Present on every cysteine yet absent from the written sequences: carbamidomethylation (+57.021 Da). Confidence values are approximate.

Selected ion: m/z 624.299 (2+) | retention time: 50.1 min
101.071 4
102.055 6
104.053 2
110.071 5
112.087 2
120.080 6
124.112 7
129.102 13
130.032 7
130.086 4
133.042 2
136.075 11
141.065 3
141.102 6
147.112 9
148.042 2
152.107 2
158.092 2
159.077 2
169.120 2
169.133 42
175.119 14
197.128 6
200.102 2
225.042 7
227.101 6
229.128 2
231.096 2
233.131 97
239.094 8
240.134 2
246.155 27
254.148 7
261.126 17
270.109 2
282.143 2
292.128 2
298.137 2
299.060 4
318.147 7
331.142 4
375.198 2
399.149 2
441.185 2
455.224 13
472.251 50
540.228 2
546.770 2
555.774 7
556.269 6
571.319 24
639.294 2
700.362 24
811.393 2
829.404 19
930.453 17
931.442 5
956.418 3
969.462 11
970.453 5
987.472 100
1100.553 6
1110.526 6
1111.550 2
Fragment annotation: 102.055 = imm(E) | 104.053 = imm(M) | 112.087 = imm(R-NH3) | 141.065 = internal GT-H2O | 158.092 = y1-NH3 | 159.077 = internal GT | 175.119 = y1 | 197.128 = b2-CH4SO | 227.101 = internal PE | 229.128 = y2-NH3 | 231.096 = internal TE | 233.131 = a2 | 246.155 = y2 | 254.148 = b3-CH4SO | 261.126 = b2 | 298.137 = internal PEA | 318.147 = b3 | 375.198 = y3 | 455.224 = y4-NH3 | 472.251 = y4 | 571.319 = y5 | 700.362 = y6 | 811.393 = y7-H2O | 829.404 = y7 | 930.453 = y8 | 969.462 = y9-H2O | 970.453 = y9-NH3 | 987.472 = y9 | 1100.553 = y10
Best candidate: M[+15.9949]IGTEEVPEAR
Confidence: 99%
Theoretical neutral mass: 1246.5864 Da; Backbone bonds with an ion: 10 of 10; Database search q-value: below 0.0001; Protein match: DAB2 (MEDL_3082, A0A8S3PY17); Location: 68-78; Measured neutral mass: 1246.583 Da

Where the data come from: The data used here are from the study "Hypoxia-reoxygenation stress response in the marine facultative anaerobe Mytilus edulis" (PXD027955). The material is from Mytilus edulis. Sample details: material: digestive gland mitochondria; extract: phosphoprotein enrichment; treatment: normoxic control. Digestion was done with trypsin. Data were collected on Q Exactive.